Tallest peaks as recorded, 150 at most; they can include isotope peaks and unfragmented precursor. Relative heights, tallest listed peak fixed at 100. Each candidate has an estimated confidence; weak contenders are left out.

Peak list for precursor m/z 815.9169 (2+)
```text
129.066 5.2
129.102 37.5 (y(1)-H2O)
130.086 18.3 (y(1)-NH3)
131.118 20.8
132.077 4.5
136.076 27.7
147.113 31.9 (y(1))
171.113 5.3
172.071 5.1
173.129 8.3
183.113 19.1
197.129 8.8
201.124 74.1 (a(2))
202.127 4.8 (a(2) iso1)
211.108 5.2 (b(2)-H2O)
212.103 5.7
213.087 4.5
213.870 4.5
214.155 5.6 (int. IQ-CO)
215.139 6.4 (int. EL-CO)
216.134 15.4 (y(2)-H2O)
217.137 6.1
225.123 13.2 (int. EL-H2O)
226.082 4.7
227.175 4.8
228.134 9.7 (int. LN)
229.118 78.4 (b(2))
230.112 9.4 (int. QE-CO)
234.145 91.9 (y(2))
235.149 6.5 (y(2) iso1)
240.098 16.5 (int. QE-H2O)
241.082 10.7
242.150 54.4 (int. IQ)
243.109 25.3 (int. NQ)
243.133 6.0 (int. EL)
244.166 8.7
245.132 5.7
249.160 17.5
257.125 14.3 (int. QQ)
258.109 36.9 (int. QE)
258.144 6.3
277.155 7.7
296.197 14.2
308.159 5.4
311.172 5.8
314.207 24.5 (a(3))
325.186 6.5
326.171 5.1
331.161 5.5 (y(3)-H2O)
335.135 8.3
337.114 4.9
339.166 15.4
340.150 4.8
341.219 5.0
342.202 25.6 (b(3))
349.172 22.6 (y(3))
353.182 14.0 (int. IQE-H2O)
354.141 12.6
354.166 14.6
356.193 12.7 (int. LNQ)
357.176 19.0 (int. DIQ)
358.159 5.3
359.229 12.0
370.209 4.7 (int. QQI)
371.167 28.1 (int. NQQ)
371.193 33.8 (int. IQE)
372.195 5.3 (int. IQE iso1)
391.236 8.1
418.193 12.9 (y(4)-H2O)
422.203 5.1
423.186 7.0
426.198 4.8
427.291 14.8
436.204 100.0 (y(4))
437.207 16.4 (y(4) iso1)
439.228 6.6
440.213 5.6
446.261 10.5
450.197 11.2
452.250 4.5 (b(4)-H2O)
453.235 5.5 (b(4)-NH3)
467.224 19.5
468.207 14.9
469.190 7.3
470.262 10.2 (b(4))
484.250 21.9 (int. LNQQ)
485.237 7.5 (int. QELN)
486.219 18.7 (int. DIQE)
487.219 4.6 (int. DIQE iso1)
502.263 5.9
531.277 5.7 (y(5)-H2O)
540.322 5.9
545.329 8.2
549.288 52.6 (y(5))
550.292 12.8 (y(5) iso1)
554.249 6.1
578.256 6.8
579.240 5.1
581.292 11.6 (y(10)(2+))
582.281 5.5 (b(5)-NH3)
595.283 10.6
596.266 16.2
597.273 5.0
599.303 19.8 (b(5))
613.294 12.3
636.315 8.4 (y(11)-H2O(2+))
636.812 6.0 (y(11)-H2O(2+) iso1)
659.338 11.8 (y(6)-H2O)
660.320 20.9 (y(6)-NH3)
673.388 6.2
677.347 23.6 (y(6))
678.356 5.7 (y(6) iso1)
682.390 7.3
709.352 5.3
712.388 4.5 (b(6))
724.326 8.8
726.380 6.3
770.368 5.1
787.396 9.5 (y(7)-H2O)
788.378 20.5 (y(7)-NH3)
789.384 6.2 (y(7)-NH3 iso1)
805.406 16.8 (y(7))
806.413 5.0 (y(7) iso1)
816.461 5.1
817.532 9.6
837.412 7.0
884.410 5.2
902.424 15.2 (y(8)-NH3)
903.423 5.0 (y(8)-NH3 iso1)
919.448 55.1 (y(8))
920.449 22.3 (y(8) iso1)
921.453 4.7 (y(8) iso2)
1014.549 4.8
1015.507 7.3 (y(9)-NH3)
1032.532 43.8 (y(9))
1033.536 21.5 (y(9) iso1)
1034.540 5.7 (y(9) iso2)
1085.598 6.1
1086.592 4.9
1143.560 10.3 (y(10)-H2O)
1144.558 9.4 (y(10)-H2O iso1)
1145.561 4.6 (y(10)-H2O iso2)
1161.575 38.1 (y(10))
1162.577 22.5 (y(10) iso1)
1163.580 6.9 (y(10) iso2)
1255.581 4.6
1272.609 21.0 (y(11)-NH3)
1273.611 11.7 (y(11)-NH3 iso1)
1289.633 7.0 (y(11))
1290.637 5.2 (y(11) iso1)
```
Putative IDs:
* LDIQELNQQISDSK (prob. 0.99)
Mods: none
Matched intensity: 72%
Bond coverage: 12 of 13
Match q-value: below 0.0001
Measured neutral mass: 1629.819 Da
Residues the ladder does not order: L1-D2

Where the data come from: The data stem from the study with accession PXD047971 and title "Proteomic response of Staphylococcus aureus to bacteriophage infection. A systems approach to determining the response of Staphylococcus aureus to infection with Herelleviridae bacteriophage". Sample: Staphylococcus aureus. Experimental condition: strain: SA191REV (sequence type 239); material: cells; medium: LB. Protease for the digest: trypsin. These spectra were measured on Q Exactive HF.